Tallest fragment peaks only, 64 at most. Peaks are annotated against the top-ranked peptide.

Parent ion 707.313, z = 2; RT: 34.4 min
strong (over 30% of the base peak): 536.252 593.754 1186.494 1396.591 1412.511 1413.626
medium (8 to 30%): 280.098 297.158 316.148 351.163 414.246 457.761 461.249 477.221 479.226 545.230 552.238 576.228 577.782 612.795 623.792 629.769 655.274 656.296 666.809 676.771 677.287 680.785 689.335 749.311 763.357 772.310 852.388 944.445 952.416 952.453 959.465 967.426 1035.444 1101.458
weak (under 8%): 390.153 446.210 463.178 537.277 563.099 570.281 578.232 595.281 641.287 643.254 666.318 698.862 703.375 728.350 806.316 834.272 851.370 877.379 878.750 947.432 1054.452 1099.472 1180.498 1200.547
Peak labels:
* 479.226 = y4
* 536.252 = y5 +G
* 952.416 = y9
* 1099.472 = y10 +M(+15.99)
* 1186.494 = y11 +S
* 593.754 = y11^2
* 1180.498 = b11
* 877.379 = y8-H2O
* 641.287 = y12-H2O^2
* 297.158 = b3-H2O
* 1413.626 = precursor
Proposed peptides:
* NLSM(+15.99)GMN(+0.98)LGNMSK, high, 85%
Modifications: oxidation on M4 and deamidation on N7
Formula: C55H96N16O21S3
Calculated monoisotopic mass: 1412.6098 Da
Intensity explained: 33%
Bonds covered: 6 of 12
Observed mass: 1412.611 Da
Residues the ladder does not order: N1-L2, G5-L8, N10-M11, S12-K13

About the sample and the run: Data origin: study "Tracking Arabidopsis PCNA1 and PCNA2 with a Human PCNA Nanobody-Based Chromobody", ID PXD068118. Taxon: Arabidopsis thaliana. The enzyme used for digestion was trypsin. Spectra from timsTOF Pro 2.